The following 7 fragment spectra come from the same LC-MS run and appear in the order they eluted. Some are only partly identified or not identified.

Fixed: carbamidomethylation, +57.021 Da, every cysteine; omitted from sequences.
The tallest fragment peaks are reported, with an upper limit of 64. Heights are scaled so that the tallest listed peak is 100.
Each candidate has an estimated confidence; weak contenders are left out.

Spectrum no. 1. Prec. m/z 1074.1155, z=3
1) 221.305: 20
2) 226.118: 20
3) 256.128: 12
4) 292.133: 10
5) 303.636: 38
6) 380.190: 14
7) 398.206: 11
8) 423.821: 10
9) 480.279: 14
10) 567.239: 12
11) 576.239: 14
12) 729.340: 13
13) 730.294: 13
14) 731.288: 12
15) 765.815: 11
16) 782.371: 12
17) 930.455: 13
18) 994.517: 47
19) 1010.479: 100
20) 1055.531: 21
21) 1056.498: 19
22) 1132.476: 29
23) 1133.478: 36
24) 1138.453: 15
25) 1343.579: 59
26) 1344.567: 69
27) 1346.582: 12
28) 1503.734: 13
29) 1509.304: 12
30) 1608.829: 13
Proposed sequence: TPGAATASASGAAEDGACGCLPNPGTFEECHR(cit)
Conf.: 0.15
Competing matches: TPGAATASASGAAEDGACGCLPN(deam)PGTFEECHR, probability 0.15
Positional isomers that this scan does not fully resolve.
Fragment matches for the first candidate:
1) 221.305: 20 ?
2) 226.118: 20 int(PGA)
3) 256.128: 12 b3
4) 292.133: 10 ?
5) 303.636: 38 ?
6) 380.190: 14 b5-18
7) 398.206: 11 b5
8) 423.821: 10 ?
9) 480.279: 14 ?
10) 567.239: 12 y9(2+)
11) 576.239: 14 ?
12) 729.340: 13 y12(2+)
13) 730.294: 13 ?
14) 731.288: 12 y5
15) 765.815: 11 ?
16) 782.371: 12 ?
17) 930.455: 13 ?
18) 994.517: 47 ?
19) 1010.479: 100 ?
20) 1055.531: 21 ?
21) 1056.498: 19 ?
22) 1132.476: 29 ?
23) 1133.478: 36 y9
24) 1138.453: 15 ?
25) 1343.579: 59 ?
26) 1344.567: 69 y11
27) 1346.582: 12 ?
28) 1503.734: 13 ?
29) 1509.304: 12 ?
30) 1608.829: 13 ?

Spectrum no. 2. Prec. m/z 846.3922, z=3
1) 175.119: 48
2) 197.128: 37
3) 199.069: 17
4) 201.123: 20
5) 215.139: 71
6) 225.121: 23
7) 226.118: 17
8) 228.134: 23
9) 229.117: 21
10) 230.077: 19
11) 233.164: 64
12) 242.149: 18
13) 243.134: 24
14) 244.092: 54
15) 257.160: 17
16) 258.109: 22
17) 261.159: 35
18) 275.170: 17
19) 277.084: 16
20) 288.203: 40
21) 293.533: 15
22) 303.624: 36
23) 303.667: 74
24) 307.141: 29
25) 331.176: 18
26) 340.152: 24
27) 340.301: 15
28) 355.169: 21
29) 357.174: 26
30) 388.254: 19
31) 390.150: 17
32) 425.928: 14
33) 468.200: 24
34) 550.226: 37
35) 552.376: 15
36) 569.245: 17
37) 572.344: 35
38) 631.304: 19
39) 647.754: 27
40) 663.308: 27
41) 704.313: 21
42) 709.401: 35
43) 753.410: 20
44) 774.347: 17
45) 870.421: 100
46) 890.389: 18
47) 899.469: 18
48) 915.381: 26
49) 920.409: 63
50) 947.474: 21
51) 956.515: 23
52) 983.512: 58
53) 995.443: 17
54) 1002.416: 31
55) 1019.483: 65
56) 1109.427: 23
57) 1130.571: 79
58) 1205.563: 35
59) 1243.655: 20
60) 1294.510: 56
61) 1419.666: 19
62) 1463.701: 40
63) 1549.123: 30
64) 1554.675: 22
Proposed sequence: ADARQEEDSYEIFICHAN(deam)VIR
Conf.: 0.50
Competing matches: none in contention
Fragment matches:
1) 175.119: 48 y1
2) 197.128: 37 ?
3) 199.069: 17 ?
4) 201.123: 20 ?
5) 215.139: 71 ?
6) 225.121: 23 ?
7) 226.118: 17 ?
8) 228.134: 23 ?
9) 229.117: 21 ?
10) 230.077: 19 ?
11) 233.164: 64 ?
12) 242.149: 18 ?
13) 243.134: 24 ?
14) 244.092: 54 ?
15) 257.160: 17 ?
16) 258.109: 22 b3
17) 261.159: 35 ?
18) 275.170: 17 ?
19) 277.084: 16 ?
20) 288.203: 40 y2
21) 293.533: 15 ?
22) 303.624: 36 ?
23) 303.667: 74 ?
24) 307.141: 29 ?
25) 331.176: 18 ?
26) 340.152: 24 ?
27) 340.301: 15 ?
28) 355.169: 21 ?
29) 357.174: 26 ?
30) 388.254: 19 ?
31) 390.150: 17 ?
32) 425.928: 14 ?
33) 468.200: 24 ?
34) 550.226: 37 ?
35) 552.376: 15 ?
36) 569.245: 17 ?
37) 572.344: 35 ?
38) 631.304: 19 ?
39) 647.754: 27 b11(2+)
40) 663.308: 27 ?
41) 704.313: 21 b12(2+)
42) 709.401: 35 ?
43) 753.410: 20 ?
44) 774.347: 17 ?
45) 870.421: 100 y7
46) 890.389: 18 ?
47) 899.469: 18 ?
48) 915.381: 26 b8
49) 920.409: 63 ?
50) 947.474: 21 ?
51) 956.515: 23 ?
52) 983.512: 58 y8
53) 995.443: 17 ?
54) 1002.416: 31 b9
55) 1019.483: 65 ?
56) 1109.427: 23 ?
57) 1130.571: 79 y9
58) 1205.563: 35 ?
59) 1243.655: 20 y10
60) 1294.510: 56 b11
61) 1419.666: 19 ?
62) 1463.701: 40 ?
63) 1549.123: 30 ?
64) 1554.675: 22 b13

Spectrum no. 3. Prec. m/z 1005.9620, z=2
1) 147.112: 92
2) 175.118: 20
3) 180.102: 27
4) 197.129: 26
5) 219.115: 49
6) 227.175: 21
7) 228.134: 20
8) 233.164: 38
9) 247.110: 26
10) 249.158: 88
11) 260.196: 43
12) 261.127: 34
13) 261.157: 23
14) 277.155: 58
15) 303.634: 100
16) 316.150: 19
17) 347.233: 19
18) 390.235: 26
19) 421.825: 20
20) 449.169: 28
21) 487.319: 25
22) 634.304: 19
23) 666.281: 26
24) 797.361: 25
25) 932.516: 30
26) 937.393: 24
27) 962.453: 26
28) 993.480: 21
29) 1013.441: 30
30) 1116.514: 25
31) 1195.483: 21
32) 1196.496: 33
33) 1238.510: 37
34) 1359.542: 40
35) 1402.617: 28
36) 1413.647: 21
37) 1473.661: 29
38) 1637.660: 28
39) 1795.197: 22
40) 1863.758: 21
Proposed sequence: YILM(ox)AFQNSEYGDDSIK as its M+1 isotope
Conf.: 0.99
Competing matches: none in contention
Chemical formula: C89H132N20O31S | Monoisotopic mass: 2008.9088 Da
Fragment matches:
1) 147.112: 92 y1
2) 175.118: 20 ?
3) 180.102: 27 ?
4) 197.129: 26 ?
5) 219.115: 49 ?
6) 227.175: 21 ?
7) 228.134: 20 ?
8) 233.164: 38 ?
9) 247.110: 26 ?
10) 249.158: 88 a2
11) 260.196: 43 y2
12) 261.127: 34 ?
13) 261.157: 23 ?
14) 277.155: 58 b2
15) 303.634: 100 ?
16) 316.150: 19 int(DSI)
17) 347.233: 19 y3
18) 390.235: 26 b3
19) 421.825: 20 ?
20) 449.169: 28 ?
21) 487.319: 25 ?
22) 634.304: 19 y6
23) 666.281: 26 ?
24) 797.361: 25 y7
25) 932.516: 30 ?
26) 937.393: 24 ?
27) 962.453: 26 ?
28) 993.480: 21 ?
29) 1013.441: 30 y9
30) 1116.514: 25 ?
31) 1195.483: 21 ?
32) 1196.496: 33 ?
33) 1238.510: 37 y11-17
34) 1359.542: 40 ?
35) 1402.617: 28 y12
36) 1413.647: 21 ?
37) 1473.661: 29 y13
38) 1637.660: 28 ?
39) 1795.197: 22 ?
40) 1863.758: 21 ?

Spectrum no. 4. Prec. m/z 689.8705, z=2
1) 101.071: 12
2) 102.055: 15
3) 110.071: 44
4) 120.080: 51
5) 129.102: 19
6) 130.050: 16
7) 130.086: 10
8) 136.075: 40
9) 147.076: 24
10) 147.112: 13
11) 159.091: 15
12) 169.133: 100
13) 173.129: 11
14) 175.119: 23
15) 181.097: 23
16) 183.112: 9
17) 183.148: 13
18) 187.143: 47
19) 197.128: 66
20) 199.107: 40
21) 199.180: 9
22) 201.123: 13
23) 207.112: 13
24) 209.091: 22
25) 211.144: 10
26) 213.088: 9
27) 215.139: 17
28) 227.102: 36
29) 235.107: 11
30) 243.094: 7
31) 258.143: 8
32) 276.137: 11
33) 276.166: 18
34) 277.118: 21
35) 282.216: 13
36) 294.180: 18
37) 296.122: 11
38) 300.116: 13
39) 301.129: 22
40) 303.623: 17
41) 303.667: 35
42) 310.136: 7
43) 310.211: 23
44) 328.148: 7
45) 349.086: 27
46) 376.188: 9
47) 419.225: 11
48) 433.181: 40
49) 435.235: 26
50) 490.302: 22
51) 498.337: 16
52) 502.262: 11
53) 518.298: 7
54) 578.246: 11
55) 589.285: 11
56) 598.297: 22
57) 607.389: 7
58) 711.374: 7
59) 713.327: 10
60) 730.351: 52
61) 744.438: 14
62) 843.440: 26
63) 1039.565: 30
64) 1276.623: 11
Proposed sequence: EPIPVLPTVHYN
Conf.: 0.75
Competing matches: EPIPVIPTVHYN, probability 0.25
Mass alone cannot separate the I and L versions.
Fragment matches for the first candidate:
1) 101.071: 12 ?
2) 102.055: 15 a1
3) 110.071: 44 immonium H
4) 120.080: 51 ?
5) 129.102: 19 ?
6) 130.050: 16 ?
7) 130.086: 10 ?
8) 136.075: 40 immonium Y
9) 147.076: 24 ?
10) 147.112: 13 ?
11) 159.091: 15 ?
12) 169.133: 100 ?
13) 173.129: 11 ?
14) 175.119: 23 ?
15) 181.097: 23 ?
16) 183.112: 9 ?
17) 183.148: 13 ?
18) 187.143: 47 ?
19) 197.128: 66 ?
20) 199.107: 40 a2
21) 199.180: 9 ?
22) 201.123: 13 ?
23) 207.112: 13 ?
24) 209.091: 22 b2-18
25) 211.144: 10 ?
26) 213.088: 9 ?
27) 215.139: 17 ?
28) 227.102: 36 b2
29) 235.107: 11 ?
30) 243.094: 7 ?
31) 258.143: 8 ?
32) 276.137: 11 ?
33) 276.166: 18 ?
34) 277.118: 21 ?
35) 282.216: 13 ?
36) 294.180: 18 ?
37) 296.122: 11 y2
38) 300.116: 13 ?
39) 301.129: 22 ?
40) 303.623: 17 ?
41) 303.667: 35 ?
42) 310.136: 7 ?
43) 310.211: 23 int(IPV)
44) 328.148: 7 ?
45) 349.086: 27 ?
46) 376.188: 9 ?
47) 419.225: 11 b4-18
48) 433.181: 40 y3
49) 435.235: 26 int(PTVH)
50) 490.302: 22 ?
51) 498.337: 16 ?
52) 502.262: 11 ?
53) 518.298: 7 b5-18
54) 578.246: 11 ?
55) 589.285: 11 ?
56) 598.297: 22 int(PTVHY)
57) 607.389: 7 ?
58) 711.374: 7 ?
59) 713.327: 10 y6-17
60) 730.351: 52 y6
61) 744.438: 14 ?
62) 843.440: 26 y7
63) 1039.565: 30 y9
64) 1276.623: 11 ?

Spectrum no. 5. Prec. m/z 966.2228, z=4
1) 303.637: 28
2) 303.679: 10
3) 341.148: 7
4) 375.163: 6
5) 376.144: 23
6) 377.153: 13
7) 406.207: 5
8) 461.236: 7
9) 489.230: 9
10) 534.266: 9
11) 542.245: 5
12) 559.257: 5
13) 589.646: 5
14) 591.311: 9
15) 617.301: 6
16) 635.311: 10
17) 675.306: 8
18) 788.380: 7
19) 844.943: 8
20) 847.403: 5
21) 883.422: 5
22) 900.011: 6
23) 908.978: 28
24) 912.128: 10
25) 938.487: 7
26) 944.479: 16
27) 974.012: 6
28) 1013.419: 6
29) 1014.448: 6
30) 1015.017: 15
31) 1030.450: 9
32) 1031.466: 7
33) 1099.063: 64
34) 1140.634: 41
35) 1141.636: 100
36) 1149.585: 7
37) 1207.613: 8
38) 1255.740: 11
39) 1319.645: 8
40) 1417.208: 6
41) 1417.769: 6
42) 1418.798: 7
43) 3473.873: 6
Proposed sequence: ENLDPSNLM(ox)PPPNQTPAPDQPFALSTVREESSIPR as its M+1 isotope
Conf.: 0.45
Competing matches: ENLDPSNLM(ox)PPPN(deam)QTPAPDQPFALSTVREESSIPR, probability 0.15
A deamidated peptide is hard to tell from a heavier isotope of the unmodified one.
Fragment matches for the first candidate:
1) 303.637: 28 ?
2) 303.679: 10 ?
3) 341.148: 7 ?
4) 375.163: 6 ?
5) 376.144: 23 ?
6) 377.153: 13 ?
7) 406.207: 5 int(PPPN)
8) 461.236: 7 ?
9) 489.230: 9 ?
10) 534.266: 9 int(PPPNQ)
11) 542.245: 5 ?
12) 559.257: 5 int(PSNLM(ox))
13) 589.646: 5 ?
14) 591.311: 9 ?
15) 617.301: 6 ?
16) 635.311: 10 int(PPPNQT)
17) 675.306: 8 ?
18) 788.380: 7 ?
19) 844.943: 8 y15(2+)
20) 847.403: 5 ?
21) 883.422: 5 ?
22) 900.011: 6 ?
23) 908.978: 28 y16(2+)
24) 912.128: 10 y25(3+)
25) 938.487: 7 ?
26) 944.479: 16 y26(3+)
27) 974.012: 6 ?
28) 1013.419: 6 b9-17
29) 1014.448: 6 ?
30) 1015.017: 15 y18(2+)
31) 1030.450: 9 b9
32) 1031.466: 7 ?
33) 1099.063: 64 y20(2+)
34) 1140.634: 41 ?
35) 1141.636: 100 ?
36) 1149.585: 7 y21(2+)
37) 1207.613: 8 ?
38) 1255.740: 11 ?
39) 1319.645: 8 ?
40) 1417.208: 6 ?
41) 1417.769: 6 ?
42) 1418.798: 7 ?
43) 3473.873: 6 ?

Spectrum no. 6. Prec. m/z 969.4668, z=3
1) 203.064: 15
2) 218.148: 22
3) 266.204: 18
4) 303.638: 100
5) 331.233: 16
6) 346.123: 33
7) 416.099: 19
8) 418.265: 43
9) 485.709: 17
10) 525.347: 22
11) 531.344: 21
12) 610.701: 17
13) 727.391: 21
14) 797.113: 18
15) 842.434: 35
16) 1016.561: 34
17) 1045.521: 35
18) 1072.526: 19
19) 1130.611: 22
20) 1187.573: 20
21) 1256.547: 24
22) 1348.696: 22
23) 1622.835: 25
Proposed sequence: GRVVIDSDTEDSGSDENLDQELLSLAK as its M+1 isotope
Conf.: 0.85
Competing matches: none in contention
Chemical formula: C119H197N33O51 | Monoisotopic mass: 2904.3836 Da
Fragment matches:
1) 203.064: 15 ?
2) 218.148: 22 y2
3) 266.204: 18 ?
4) 303.638: 100 ?
5) 331.233: 16 y3
6) 346.123: 33 int(DTE)
7) 416.099: 19 ?
8) 418.265: 43 y4
9) 485.709: 17 ?
10) 525.347: 22 b5
11) 531.344: 21 y5
12) 610.701: 17 ?
13) 727.391: 21 ?
14) 797.113: 18 ?
15) 842.434: 35 b8
16) 1016.561: 34 y9
17) 1045.521: 35 ?
18) 1072.526: 19 b10
19) 1130.611: 22 ?
20) 1187.573: 20 ?
21) 1256.547: 24 ?
22) 1348.696: 22 ?
23) 1622.835: 25 ?

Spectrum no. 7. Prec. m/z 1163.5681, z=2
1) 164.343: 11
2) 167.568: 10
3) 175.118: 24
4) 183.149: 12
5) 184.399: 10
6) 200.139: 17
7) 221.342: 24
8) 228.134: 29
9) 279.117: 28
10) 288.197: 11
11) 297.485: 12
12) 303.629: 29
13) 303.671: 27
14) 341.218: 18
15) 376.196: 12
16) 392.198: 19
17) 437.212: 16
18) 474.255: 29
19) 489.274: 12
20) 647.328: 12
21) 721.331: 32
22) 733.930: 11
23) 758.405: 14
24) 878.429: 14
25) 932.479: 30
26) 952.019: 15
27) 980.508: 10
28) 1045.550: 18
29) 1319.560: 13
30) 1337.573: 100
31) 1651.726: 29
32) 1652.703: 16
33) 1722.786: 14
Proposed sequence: FMLVLASNLPEQ(deam)FDCAINSR
Conf.: 0.40
Competing matches: FMLVLASNLPEQFDCAIN(deam)SR, probability 0.10
Positional isomers that this scan does not fully resolve.
Fragment matches for the first candidate:
1) 164.343: 11 ?
2) 167.568: 10 ?
3) 175.118: 24 y1
4) 183.149: 12 ?
5) 184.399: 10 ?
6) 200.139: 17 ?
7) 221.342: 24 ?
8) 228.134: 29 ?
9) 279.117: 28 b2
10) 288.197: 11 ?
11) 297.485: 12 ?
12) 303.629: 29 ?
13) 303.671: 27 ?
14) 341.218: 18 ?
15) 376.196: 12 y3
16) 392.198: 19 b3
17) 437.212: 16 ?
18) 474.255: 29 ?
19) 489.274: 12 y4
20) 647.328: 12 ?
21) 721.331: 32 ?
22) 733.930: 11 ?
23) 758.405: 14 ?
24) 878.429: 14 ?
25) 932.479: 30 ?
26) 952.019: 15 ?
27) 980.508: 10 ?
28) 1045.550: 18 ?
29) 1319.560: 13 y11-18
30) 1337.573: 100 y11
31) 1651.726: 29 y14
32) 1652.703: 16 ?
33) 1722.786: 14 y15

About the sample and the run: The study's record names Caenorhabditis elegans and Homo sapiens. The protein sample was treated with trypsin for digestion. Setup: Q Exactive HF, HCD.